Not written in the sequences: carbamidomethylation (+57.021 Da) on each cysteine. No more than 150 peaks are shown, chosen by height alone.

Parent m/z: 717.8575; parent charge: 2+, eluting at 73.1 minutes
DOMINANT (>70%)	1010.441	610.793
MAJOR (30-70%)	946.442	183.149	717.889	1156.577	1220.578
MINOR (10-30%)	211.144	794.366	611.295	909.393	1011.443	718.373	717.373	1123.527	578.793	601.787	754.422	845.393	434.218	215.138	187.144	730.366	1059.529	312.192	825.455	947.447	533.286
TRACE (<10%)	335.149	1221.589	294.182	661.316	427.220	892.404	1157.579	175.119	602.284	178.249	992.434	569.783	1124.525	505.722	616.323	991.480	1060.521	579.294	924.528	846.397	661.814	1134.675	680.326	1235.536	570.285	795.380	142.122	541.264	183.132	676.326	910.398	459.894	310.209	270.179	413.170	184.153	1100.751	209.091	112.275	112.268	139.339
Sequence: ITPITDNM(ox)VVCR - 0.99
Modified residues: oxidation on M8; Calculated mass: 1433.7007 Da; Mass error: -0.2 ppm; Explained intensity: 79%; Bonds covered: 11 of 11; Source protein: Proteasome subunit beta (pbs-1, Q966I8); Neutral mass: 1433.700 Da
Ion assignments: y_1 175.119, int(PI-CO) 183.149, int(PI-CO) 13C 184.153, a_2 187.144, int(PI) 211.144, b_2 215.138, b_3-H2O 294.182, b_3 312.192, y_2 335.149, int(PITD) 427.220, y_3 434.218, y_8++ 505.722, y_4 533.286, int(PITDN) 541.264, y_10-CH4SO++ 578.793, y_10-CH4SO++ 13C 579.294, y_10-H2O++ 601.787, y_10-H2O++ 13C 602.284, y_10++ 610.793, y_10++ 13C 611.295, y_5-CH4SO 616.323, y_11++ 661.316, y_11++ 13C 661.814, y_5 680.326, y_6-CH4SO 730.366, y_6 794.366, y_7-CH4SO 845.393, y_7-CH4SO 13C 846.397, y_7 909.393, y_7 13C 910.398, y_8-CH4SO 946.442, y_8-CH4SO 13C 947.447, y_8-H2O 992.434, y_8 1010.441, y_8 13C 1011.443, y_9-CH4SO 1059.529, y_9 1123.527, y_9 13C 1124.525, y_10-CH4SO 1156.577, y_10-CH4SO 13C 1157.579, y_10 1220.578, y_10 13C 1221.589

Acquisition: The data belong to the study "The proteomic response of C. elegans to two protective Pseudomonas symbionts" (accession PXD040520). Material from Caenorhabditis elegans was analysed. Experimental condition: material: whole body; genotype: wild type; treatment: Escherichia coli OP50 (control); time: 12 h post L4 (young adult); medium: peptone-free medium plates. Protease: trypsin. Tandem mass spectra were obtained on Orbitrap Fusion Lumos by means of HCD fragmentation.